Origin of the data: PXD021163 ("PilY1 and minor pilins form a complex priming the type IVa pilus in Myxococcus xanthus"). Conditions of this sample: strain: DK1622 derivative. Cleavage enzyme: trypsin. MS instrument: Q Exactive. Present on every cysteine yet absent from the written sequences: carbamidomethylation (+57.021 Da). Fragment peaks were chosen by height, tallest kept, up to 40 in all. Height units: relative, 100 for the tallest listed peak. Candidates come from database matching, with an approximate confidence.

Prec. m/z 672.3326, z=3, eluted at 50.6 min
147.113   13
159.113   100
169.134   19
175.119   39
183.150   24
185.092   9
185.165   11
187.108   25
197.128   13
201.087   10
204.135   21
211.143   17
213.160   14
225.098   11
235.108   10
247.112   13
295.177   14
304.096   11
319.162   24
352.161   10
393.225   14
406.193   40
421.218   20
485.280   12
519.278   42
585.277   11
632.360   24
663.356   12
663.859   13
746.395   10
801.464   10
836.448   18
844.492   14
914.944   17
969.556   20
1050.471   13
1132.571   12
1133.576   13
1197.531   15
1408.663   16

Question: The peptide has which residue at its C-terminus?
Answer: K, lysine.

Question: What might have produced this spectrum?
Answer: SVPVSHPVESCGFIISN[Deamidated]GK
Confidence in the match: secure, 99%
Could also be: none in contention

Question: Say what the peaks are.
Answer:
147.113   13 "y1"
159.113   100 "a2"
169.134   19 "internal-VP-CO"
175.119   39 "?"
183.150   24 "?"
185.092   9 "?"
185.165   11 "?"
187.108   25 "b2"
197.128   13 "internal-VP"
201.087   10 "?"
204.135   21 "y2"
211.143   17 "?"
213.160   14 "?"
225.098   11 "internal-SH"
235.108   10 "?"
247.112   13 "?"
295.177   14 "?"
304.096   11 "?"
319.162   24 "y3"
352.161   10 "?"
393.225   14 "b8-H2O(2+)"
406.193   40 "y4"
421.218   20 "internal-PVSH"
485.280   12 "?"
519.278   42 "y5"
585.277   11 "?"
632.360   24 "y6"
663.356   12 "?"
663.859   13 "?"
746.395   10 "?"
801.464   10 "?"
836.448   18 "y8"
844.492   14 "?"
914.944   17 "y17(2+)"
969.556   20 "?"
1050.471   13 "?"
1132.571   12 "?"
1133.576   13 "?"
1197.531   15 "?"
1408.663   16 "y13"

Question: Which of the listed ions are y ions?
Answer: y1, y2, y3, y4, y5, y6, y8, y13 and y17.

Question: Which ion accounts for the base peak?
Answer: Ion: a2. m/z: 159.113. Corresponds to the first 2 residues (SV), charge 1+, minus CO.

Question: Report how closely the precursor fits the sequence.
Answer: -3.5 ppm, based on a calculated m/z of 672.3349.

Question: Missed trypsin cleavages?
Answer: No missed cleavages.